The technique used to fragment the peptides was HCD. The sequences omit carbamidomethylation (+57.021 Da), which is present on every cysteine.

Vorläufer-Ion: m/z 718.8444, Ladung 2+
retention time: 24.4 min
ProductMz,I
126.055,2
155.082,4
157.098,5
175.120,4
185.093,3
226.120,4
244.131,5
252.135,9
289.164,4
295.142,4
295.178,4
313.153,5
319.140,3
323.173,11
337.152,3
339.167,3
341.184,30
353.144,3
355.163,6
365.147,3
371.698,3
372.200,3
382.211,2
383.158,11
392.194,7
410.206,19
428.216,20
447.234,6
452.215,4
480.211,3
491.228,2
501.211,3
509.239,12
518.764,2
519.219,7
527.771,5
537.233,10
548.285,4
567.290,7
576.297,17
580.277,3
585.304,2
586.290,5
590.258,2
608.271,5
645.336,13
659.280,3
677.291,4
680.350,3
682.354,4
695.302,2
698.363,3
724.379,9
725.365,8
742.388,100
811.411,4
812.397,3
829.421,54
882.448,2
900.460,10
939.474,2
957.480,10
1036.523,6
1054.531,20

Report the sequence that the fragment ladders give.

Since the precursor at m/z 718.8444 has charge 2+, its neutral mass is 1435.674 Da.

With water plus a proton (19.018) as the starting point, the y ladder from the C-terminus reads:
y1 175.120: +156.102 = R
y2 289.164: +114.044 = N
y4 447.234: +158.070 = a gap, perhaps A + S, or G + T
y5 548.285: +101.051 = T
y6 645.336: +97.051 = P
y7 742.388: +97.052 = P
y8 829.421: +87.033 = S
y9 900.460: +71.039 = A
y10 957.480: +57.020 = G
y11 1054.531: +97.051 = P
From the last y ion to the intact peptide (MH+): 382.15 = an unassigned stretch

Series: b; read from: N-terminus; start: a proton (1.007):
b(n) 383.158: +382.151 = an unassigned stretch
b(n) 480.211: +97.053 = P
b(n) 537.233: +57.022 = G
b(n) 608.271: +71.038 = A
b(n) 695.302: +87.031 = S

Partial sequence: <382.151>PGASPPT<158.070>NR.

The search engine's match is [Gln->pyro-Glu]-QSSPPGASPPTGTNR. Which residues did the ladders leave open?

- [Gln->pyro-Glu]-QSSP: calculated 382.149, observed 382.151
- GT: calculated 158.069, observed 158.070
The whole peptide comes to 1435.669 Da, against 1435.674 measured.

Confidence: high
Assignments:
- 155.082: internal PG
- 157.098: internal SP-CO
- 175.120: y1
- 185.093: internal SP
- 226.120: internal PGA
- 252.135: internal PPG
- 289.164: y2
- 313.153: internal PGAS
- 323.173: internal PPGA
- 339.167: internal SPPG
- 355.163: a4
- 365.147: b4-H2O
- 371.698: y7++
- 372.200: y3-H2O
- 383.158: b4
- 410.206: internal PPGAS
- 447.234: y4
- 452.215: a5
- 480.211: b5
- 509.239: a6
- 518.764: y11-H2O++
- 519.219: b6-H2O
- 527.771: y11++
- 537.233: b6
- 548.285: y5
- 567.290: y12-H2O++
- 576.297: y12++
- 580.277: a7
- 590.258: b7-H2O
- 608.271: b7
- 645.336: y6
- 677.291: b8-H2O
- 695.302: b8
- 724.379: y7-H2O
- 725.365: y7-NH3
- 742.388: y7
- 811.411: y8-H2O
- 812.397: y8-NH3
- 829.421: y8
- 882.448: y9-H2O
- 900.460: y9
- 939.474: y10-H2O
- 957.480: y10
- 1036.523: y11-H2O
- 1054.531: y11